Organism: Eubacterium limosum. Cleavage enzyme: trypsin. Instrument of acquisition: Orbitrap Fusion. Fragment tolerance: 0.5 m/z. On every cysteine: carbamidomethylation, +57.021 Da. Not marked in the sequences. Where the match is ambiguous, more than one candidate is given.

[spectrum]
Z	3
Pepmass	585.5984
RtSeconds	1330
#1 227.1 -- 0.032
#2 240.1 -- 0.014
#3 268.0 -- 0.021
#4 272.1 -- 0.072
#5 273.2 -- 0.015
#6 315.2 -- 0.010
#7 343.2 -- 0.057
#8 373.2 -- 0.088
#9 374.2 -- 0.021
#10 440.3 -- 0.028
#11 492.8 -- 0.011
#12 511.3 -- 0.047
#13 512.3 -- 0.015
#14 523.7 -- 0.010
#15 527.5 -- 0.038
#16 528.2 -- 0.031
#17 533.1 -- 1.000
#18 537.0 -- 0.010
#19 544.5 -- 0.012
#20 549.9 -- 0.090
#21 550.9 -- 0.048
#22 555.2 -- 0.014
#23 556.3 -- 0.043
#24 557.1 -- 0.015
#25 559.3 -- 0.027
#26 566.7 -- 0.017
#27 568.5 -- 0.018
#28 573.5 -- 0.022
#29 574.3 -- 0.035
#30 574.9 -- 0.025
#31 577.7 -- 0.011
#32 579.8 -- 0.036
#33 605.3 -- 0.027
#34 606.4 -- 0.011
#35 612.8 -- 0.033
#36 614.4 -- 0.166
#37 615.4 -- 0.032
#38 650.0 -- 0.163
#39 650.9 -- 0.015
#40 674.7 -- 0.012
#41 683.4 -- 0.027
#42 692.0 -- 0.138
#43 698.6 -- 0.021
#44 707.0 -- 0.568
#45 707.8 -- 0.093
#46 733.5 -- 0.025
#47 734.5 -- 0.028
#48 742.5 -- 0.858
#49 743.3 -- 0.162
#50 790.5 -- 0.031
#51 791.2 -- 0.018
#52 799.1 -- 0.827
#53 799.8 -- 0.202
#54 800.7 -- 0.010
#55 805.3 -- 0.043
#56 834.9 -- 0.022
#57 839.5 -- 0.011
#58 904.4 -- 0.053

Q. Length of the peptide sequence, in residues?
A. 16 residues in total.

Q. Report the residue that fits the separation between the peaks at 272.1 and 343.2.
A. gap=71.1; residue=alanine (A); residue mass=71.0

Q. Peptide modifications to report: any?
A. No, none to report.

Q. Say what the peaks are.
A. 373.2 (y3), 549.9 (y9²⁺), 614.4 (y10²⁺), 650.0 (y11²⁺), 707.0 (y12²⁺), 742.5 (y13²⁺), 799.1 (y14²⁺), 533.1 (y14³⁺), 272.1 (b3), 343.2 (b4), 528.2 (b6), 692.0 (b13²⁺), 511.3 (b6-NH3), 374.2 (y3 isotope), 512.3 (b6-NH3 isotope)

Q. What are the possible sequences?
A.
* SALANAENNHNMDPEK, 99%

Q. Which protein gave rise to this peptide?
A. Large ribosomal subunit protein uL22 (rplV, A0A0U3FCC7), residues 53 to 68.

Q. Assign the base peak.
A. The peak at m/z 533.1 belongs to y14³⁺, i.e. the last 14 residues (LANAENNHNMDPEK), charge 3+.

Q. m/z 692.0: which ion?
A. m/z 692.0 is labelled b13²⁺, which refers to the first 13 residues (SALANAENNHNMD), charge 2+.

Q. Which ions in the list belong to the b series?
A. b3, b4, b6 and b13.